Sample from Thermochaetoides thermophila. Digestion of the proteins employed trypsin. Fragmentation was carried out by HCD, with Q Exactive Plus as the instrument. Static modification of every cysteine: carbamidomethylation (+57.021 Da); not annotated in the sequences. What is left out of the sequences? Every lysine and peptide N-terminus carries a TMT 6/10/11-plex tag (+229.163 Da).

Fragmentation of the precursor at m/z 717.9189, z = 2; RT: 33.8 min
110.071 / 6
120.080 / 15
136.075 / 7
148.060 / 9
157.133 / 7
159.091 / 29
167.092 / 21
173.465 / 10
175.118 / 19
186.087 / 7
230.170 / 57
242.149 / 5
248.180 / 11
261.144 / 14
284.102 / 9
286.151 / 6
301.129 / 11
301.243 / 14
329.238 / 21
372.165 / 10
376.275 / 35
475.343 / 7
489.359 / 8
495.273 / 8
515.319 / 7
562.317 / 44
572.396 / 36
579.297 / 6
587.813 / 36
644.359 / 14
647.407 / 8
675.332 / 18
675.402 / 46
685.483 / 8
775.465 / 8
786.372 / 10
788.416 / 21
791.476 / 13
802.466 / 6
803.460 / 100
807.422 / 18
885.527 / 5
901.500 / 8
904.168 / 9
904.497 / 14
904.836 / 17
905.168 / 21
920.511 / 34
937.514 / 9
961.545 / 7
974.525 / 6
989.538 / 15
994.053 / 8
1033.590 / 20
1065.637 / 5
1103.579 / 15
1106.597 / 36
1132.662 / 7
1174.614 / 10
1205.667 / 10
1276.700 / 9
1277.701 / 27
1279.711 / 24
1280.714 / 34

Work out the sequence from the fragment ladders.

The precursor appears at m/z 717.9189 with charge 2+; its neutral mass is 1433.823 Da.

y fragments, read from the C-terminus, starting with one water and one proton (19.018):
y1 175.118: +156.100 = R
y? 791.476: +616.358 = a stretch that the mass alone does not identify
y? 1106.597: +315.121 = a gap consistent with E + W
From the last y ion up to MH+: 328.23 = V with the terminal +229.16

b series read N-terminus first; origin at a proton (1.007):
b1 329.238: +328.231 = V with the terminal +229.16
b2 515.319: +186.081 = W
b3 644.359: +129.040 = E
b4 807.422: +163.063 = Y
b5 920.511: +113.089 = L/I
b6 1033.590: +113.079 = L/I
b7 1132.662: +99.072 = V
Between the last b ion and the whole peptide (MH+ - H2O): 284.16 = a gap consistent with Q + R

From b 1132.662, y 175.118 and the neutral mass: 128.06 = Q

With a calculated mass of 1433.823 Da, VWEYLLVQR is the matched peptide. Note that the steps do not separate L from I.

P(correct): 99%
Ions assigned: 175.12 y1; 791.48 y6; 1106.60 y8; 329.24 b1; 515.32 b2; 644.36 b3; 807.42 b4; 920.51 b5; 1033.59 b6; 1132.66 b7; 286.15 y2-NH3; 301.24 a1; 136.08 immonium Y; 159.09 immonium W; 230.17 whole tag